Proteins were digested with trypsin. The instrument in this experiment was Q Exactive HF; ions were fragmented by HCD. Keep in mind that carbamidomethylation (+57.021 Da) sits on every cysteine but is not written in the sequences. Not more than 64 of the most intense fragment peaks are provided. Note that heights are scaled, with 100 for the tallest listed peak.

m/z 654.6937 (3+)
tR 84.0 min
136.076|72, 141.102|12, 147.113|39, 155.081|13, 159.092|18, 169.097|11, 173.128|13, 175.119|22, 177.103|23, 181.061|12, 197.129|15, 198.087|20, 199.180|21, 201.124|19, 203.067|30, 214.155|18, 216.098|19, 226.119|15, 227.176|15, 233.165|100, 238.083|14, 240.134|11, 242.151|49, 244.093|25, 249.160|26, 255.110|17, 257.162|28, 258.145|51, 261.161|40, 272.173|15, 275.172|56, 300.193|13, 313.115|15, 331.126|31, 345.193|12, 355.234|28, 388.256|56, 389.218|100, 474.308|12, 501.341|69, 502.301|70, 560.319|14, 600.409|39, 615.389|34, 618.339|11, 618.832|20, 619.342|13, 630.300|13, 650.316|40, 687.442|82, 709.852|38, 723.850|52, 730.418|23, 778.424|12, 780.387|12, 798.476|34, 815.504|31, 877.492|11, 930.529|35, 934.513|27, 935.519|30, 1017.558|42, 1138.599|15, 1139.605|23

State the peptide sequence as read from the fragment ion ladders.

A neutral mass of 1961.059 Da follows from the precursor at m/z 654.6937 with charge 3+.

y ladder, read from the C-terminal end, beginning with water plus a proton (19.018):
y1 147.113: +128.095 = K
y2 275.172: +128.059 = Q
y3 388.256: +113.084 = L/I
y4 501.341: +113.085 = L/I
y5 600.409: +99.068 = V
y6 687.442: +87.033 = S
y7 815.504: +128.062 = Q
y8 930.529: +115.025 = D
y9 1017.558: +87.029 = S
What remains between the final y ion and the whole peptide (MH+)? 944.51 = a gap, not read here

b ladder, starting at 1.007 for a proton, read from the N-terminus:
b2 261.161: +260.154 = maybe F + L/I; order not shown
b3 389.218: +128.057 = Q
b4 502.301: +113.083 = L/I
b5 615.389: +113.088 = L/I

Joining the ladders at b 615.389 and y 1017.558: 330.13 = a gap, not read here

Putting the steps together: <gap 260.154>QLL<gap 330.13>SDQSVLLQK. This is not a full sequence. L = Leu or Ile.

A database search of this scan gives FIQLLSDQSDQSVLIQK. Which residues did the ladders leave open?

FI accounts for the 260.154 gap (calc. 260.152).
SDQ accounts for the 330.13 gap (calc. 330.118).
Peptide mass: 1961.047 Da (calculated).

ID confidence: 0.99
Annotated peaks:
| m/z | ion |
|---|---|
| 147.113 | y1 |
| 275.172 | y2 |
| 388.256 | y3 |
| 501.341 | y4 |
| 600.409 | y5 |
| 687.442 | y6 |
| 815.504 | y7 |
| 930.529 | y8 |
| 1017.558 | y9 |
| 261.161 | b2 |
| 389.218 | b3 |
| 502.301 | b4 |
| 615.389 | b5 |
| 257.162 | y2-H2O |
| 258.145 | y2-NH3 |
| 798.476 | y7-NH3 |
| 778.424 | y14-H2O 2+ |
| 233.165 | a2 |
| 474.308 | a4 |
| 173.128 | internal LS-CO |
| 198.087 | internal QS-H2O |
| 199.180 | internal LL-CO |
| 201.124 | internal LS |
| 203.067 | internal SD |
| 214.155 | internal IQ-CO |
| 216.098 | internal QS |
| 227.176 | internal LL |
| 242.151 | internal IQ |
| 244.093 | internal DQ |
| 300.193 | internal SVL |
| 313.115 | internal SDQ-H2O |
| 331.126 | internal SDQ |
| 355.234 | internal IQL |